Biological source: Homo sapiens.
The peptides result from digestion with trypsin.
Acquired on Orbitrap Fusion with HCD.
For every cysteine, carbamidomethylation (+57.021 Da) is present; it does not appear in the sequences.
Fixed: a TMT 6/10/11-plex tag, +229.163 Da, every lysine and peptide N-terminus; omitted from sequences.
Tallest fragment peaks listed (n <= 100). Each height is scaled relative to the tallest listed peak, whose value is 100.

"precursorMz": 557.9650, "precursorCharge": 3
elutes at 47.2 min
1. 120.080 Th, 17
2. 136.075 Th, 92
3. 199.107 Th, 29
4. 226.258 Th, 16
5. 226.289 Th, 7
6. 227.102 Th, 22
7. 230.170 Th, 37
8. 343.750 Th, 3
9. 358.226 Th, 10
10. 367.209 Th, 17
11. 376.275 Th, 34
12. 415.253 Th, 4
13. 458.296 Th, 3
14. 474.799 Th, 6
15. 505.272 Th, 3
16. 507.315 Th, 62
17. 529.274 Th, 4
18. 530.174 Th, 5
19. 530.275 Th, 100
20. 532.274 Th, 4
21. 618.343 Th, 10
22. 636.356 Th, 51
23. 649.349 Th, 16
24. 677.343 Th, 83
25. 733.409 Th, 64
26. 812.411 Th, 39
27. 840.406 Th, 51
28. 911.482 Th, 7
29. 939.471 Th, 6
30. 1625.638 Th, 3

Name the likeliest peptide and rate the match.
{"QGDFYVPEMK": "99%"}

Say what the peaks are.
Imm-F 120.080 | Imm-Y 136.075 | int. PE-CO 199.107 | int. PE 227.102 | intact tag 230.170 | b1 358.226 | y4++ 367.209 | y1 376.275 | b2 415.253 | y2 507.315 | b3 530.275 | y3-H2O 618.343 | y3 636.356 | a4 649.349 | b4 677.343 | y4 733.409 | a5 812.411 | b5 840.406 | a6 911.482 | b6 939.471

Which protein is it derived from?
Testis-expressed protein 264 (TEX264, Q9Y6I9), residues 187 to 196.

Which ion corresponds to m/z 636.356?
m/z 636.356 is y3: the last 3 residues (EMK), charge 1+.